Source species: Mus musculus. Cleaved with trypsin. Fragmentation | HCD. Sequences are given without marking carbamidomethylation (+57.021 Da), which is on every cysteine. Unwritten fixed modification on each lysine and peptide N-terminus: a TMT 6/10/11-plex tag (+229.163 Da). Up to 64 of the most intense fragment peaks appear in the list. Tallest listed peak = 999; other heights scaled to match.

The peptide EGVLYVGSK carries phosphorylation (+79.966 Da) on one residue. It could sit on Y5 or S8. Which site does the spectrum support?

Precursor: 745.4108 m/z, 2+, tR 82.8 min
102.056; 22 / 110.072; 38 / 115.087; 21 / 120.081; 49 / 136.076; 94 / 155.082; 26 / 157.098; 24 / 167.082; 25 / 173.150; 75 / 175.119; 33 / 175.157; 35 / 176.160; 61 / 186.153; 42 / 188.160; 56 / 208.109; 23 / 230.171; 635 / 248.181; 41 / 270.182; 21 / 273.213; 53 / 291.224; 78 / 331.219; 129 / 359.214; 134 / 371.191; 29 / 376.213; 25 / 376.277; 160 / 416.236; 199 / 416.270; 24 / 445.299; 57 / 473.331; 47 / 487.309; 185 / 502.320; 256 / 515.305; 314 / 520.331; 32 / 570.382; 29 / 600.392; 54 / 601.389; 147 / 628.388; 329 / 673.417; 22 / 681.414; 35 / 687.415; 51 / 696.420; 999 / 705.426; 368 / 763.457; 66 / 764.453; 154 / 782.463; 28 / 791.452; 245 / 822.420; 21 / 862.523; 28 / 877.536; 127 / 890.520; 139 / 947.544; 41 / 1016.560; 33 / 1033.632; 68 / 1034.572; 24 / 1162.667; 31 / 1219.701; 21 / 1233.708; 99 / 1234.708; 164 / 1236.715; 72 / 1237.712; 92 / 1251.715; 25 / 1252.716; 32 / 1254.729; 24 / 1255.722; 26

b5 at 791.452, b6 at 890.520 and b7 at 947.544 can be matched with the modification on S8, but not with it on Y5. The modified residue is S8: EGVLYVGS[+79.9663]K.

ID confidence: very high
Fragment assignments: immonium E (102.056), immonium Y (136.076), int GV (157.098), tag ion (230.171), int GVL (270.182), a1 (331.219), b1 (359.214), y1 (376.277), b2 (416.236), y2-H3PO4 (445.299), a3 (487.309), y3-H3PO4 (502.320), b3 (515.305), a4 (600.392), y4-H3PO4 (601.389), b4 (628.388), p-H3PO4++ (696.420), a5 (763.457), y5-H3PO4 (764.453), b5 (791.452), a6 (862.523), y6-H3PO4 (877.536), b6 (890.520), b7 (947.544), b8-H3PO4 (1016.560), y8-H3PO4 (1033.632)